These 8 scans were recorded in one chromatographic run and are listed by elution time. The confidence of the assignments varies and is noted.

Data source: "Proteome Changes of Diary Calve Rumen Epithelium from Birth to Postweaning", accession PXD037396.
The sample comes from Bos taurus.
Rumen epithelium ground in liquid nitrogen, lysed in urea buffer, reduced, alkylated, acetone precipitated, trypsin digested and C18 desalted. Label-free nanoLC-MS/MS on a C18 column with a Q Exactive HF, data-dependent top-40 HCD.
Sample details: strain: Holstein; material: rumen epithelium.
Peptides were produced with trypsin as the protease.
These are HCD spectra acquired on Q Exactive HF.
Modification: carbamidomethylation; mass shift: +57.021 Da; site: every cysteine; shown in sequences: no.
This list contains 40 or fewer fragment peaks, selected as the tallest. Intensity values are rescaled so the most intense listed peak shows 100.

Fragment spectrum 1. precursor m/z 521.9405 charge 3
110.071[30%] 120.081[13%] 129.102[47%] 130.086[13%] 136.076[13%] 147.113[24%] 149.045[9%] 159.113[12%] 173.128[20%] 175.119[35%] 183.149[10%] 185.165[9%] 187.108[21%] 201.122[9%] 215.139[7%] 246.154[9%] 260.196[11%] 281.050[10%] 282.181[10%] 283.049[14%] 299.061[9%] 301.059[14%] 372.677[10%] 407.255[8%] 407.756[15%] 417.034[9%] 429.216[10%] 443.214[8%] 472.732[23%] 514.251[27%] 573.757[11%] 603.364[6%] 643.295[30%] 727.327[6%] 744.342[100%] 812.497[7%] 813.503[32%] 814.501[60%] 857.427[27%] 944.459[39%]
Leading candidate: no confident match
Observed mass: 1562.800 Da

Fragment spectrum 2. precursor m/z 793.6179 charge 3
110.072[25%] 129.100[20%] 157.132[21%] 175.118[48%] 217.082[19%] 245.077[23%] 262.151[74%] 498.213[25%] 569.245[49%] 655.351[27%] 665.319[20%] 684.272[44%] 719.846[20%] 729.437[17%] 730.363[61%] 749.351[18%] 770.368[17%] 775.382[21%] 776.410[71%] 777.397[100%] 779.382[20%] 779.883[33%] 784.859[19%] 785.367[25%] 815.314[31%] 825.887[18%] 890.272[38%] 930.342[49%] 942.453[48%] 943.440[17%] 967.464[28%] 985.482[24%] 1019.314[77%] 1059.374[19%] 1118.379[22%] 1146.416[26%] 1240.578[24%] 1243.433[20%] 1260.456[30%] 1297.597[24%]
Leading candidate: not identified
Observed mass: 2377.832 Da

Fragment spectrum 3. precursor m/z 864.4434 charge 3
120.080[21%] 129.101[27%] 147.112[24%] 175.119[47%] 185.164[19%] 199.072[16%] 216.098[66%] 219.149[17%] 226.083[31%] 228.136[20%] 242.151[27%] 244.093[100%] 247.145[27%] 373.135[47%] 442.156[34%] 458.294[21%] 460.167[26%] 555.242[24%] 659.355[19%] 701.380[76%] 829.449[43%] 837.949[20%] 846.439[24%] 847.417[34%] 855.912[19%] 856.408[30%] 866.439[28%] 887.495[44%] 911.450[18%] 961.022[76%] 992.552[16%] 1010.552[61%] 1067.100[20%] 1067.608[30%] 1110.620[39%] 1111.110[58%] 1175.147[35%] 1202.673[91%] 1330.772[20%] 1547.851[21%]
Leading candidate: unassigned
Observed mass: 2590.308 Da

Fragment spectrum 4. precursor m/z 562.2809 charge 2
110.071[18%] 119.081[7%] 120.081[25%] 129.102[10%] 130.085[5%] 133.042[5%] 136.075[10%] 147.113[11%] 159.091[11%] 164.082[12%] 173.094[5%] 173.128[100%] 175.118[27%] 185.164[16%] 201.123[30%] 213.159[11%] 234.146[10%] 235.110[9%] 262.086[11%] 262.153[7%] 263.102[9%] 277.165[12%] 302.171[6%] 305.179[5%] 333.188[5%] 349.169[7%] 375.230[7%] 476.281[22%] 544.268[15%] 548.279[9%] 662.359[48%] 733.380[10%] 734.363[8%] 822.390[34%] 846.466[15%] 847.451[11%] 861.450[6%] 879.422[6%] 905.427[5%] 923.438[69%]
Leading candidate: SITCWTLSR
Reliability: 0.98
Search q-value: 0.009
Observed mass: 1122.547 Da
Annotation:
110.071[18%](?) 119.081[7%](?) 120.081[25%](?) 129.102[10%](?) 130.085[5%](?) 133.042[5%](immonium C(cam)) 136.075[10%](?) 147.113[11%](?) 159.091[11%](immonium W) 164.082[12%](?) 173.094[5%](?) 173.128[100%](a2) 175.118[27%](y1) 185.164[16%](?) 201.123[30%](b2) 213.159[11%](?) 234.146[10%](?) 235.110[9%](?) 262.086[11%](TC internal) 262.153[7%](y2) 263.102[9%](?) 277.165[12%](?) 302.171[6%](b3) 305.179[5%](?) 333.188[5%](?) 349.169[7%](?) 375.230[7%](y3) 476.281[22%](y4) 544.268[15%](?) 548.279[9%](?) 662.359[48%](y5) 733.380[10%](?) 734.363[8%](?) 822.390[34%](y6) 846.466[15%](?) 847.451[11%](?) 861.450[6%](?) 879.422[6%](?) 905.427[5%](y7-H2O) 923.438[69%](y7)

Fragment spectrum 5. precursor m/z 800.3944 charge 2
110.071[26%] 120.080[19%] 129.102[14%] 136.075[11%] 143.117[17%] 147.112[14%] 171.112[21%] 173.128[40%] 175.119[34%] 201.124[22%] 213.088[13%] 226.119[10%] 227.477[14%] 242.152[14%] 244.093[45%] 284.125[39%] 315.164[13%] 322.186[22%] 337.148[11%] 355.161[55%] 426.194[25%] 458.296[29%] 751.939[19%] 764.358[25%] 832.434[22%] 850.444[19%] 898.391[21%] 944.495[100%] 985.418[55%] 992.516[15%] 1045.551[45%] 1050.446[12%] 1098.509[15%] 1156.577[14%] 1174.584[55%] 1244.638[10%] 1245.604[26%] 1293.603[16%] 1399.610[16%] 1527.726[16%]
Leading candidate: (ac)-SGPAAETPSAIQICR
Reliability: 0.90
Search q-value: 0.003
From protein: palmitoyl-CoA hydrolase (ACOT7, A0AAA9SWP3)
Protein positions: 62-76
Species: Bos taurus
Observed mass: 1598.774 Da
Annotation:
110.071[26%](?) 120.080[19%](?) 129.102[14%](?) 136.075[11%](?) 143.117[17%](?) 147.112[14%](?) 171.112[21%](?) 173.128[40%](?) 175.119[34%](y1) 201.124[22%](?) 213.088[13%](?) 226.119[10%](GPA internal) 227.477[14%](?) 242.152[14%](?) 244.093[45%](?) 284.125[39%](b3) 315.164[13%](?) 322.186[22%](?) 337.148[11%](b4-H2O) 355.161[55%](b4) 426.194[25%](b5) 458.296[29%](?) 751.939[19%](?) 764.358[25%](?) 832.434[22%](?) 850.444[19%](?) 898.391[21%](?) 944.495[100%](y8) 985.418[55%](?) 992.516[15%](?) 1045.551[45%](y9) 1050.446[12%](?) 1098.509[15%](?) 1156.577[14%](y10-H2O) 1174.584[55%](y10) 1244.638[10%](?) 1245.604[26%](y11) 1293.603[16%](?) 1399.610[16%](?) 1527.726[16%](?)

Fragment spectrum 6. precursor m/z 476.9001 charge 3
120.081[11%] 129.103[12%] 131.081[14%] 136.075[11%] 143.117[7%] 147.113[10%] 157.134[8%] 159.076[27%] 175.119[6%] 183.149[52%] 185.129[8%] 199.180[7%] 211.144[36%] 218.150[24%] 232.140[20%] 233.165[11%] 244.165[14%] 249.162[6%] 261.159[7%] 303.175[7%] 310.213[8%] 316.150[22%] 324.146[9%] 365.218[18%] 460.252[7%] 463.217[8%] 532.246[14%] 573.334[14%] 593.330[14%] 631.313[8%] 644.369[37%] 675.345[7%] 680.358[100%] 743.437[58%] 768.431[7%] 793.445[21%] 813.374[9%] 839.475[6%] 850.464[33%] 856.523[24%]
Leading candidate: no reliable match
Observed mass: 1427.678 Da
A peptide near this m/z would explain some peaks: TGISDLFAK, charge 2, m/z 476.26; its peaks: 147.113 (y1), 159.076 (b2), 218.150 (y2), 365.218 (y3), 593.330 (y5), 680.358 (y6), 793.445 (y7), 850.464 (y8)

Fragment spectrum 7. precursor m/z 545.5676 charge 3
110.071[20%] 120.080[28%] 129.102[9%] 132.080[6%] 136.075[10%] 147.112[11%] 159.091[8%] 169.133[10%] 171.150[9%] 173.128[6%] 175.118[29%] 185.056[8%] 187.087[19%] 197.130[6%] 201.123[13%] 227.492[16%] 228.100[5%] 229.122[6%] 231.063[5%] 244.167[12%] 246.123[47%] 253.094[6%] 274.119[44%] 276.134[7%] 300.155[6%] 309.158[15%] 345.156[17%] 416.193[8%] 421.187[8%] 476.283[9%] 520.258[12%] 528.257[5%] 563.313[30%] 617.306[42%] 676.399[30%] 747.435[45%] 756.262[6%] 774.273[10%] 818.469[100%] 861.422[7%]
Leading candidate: DDGSFHDPFPVMDR
Reliability: 0.90
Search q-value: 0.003
From protein: Complement component 4A (C4A, A0AAA9S3H4)
Protein positions: 1112-1125
Species: Bos taurus
Observed mass: 1633.681 Da
Annotation:
110.071[20%](immonium H) 120.080[28%](immonium F) 129.102[9%](?) 132.080[6%](?) 136.075[10%](?) 147.112[11%](?) 159.091[8%](?) 169.133[10%](?) 171.150[9%](?) 173.128[6%](?) 175.118[29%](y1) 185.056[8%](?) 187.087[19%](?) 197.130[6%](?) 201.123[13%](?) 227.492[16%](?) 228.100[5%](?) 229.122[6%](?) 231.063[5%](b2) 244.167[12%](?) 246.123[47%](?) 253.094[6%](?) 274.119[44%](?) 276.134[7%](?) 300.155[6%](y5-H2O(2+)) 309.158[15%](y5(2+)) 345.156[17%](?) 416.193[8%](?) 421.187[8%](y3) 476.283[9%](?) 520.258[12%](y4) 528.257[5%](?) 563.313[30%](?) 617.306[42%](y5) 676.399[30%](?) 747.435[45%](?) 756.262[6%](b7-H2O) 774.273[10%](b7) 818.469[100%](?) 861.422[7%](y7)
Likely interfering peptide: SWAALSSLTR, charge 2, m/z 546.30; its peaks: 274.119 (b2), 345.156 (b3), 416.193 (b4), 476.283 (y4), 563.313 (y5), 676.399 (y6), 747.435 (y7), 818.469 (y8)

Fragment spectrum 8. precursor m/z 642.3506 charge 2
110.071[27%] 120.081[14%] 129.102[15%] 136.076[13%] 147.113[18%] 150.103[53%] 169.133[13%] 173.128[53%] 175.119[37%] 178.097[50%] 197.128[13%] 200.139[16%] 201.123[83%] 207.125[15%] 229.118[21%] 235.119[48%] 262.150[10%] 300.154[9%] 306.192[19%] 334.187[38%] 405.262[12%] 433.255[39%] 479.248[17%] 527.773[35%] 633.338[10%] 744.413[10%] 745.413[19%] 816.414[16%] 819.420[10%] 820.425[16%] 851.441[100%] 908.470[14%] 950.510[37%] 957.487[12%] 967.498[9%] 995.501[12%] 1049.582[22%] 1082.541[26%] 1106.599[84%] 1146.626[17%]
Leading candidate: unidentified
Observed mass: 1282.687 Da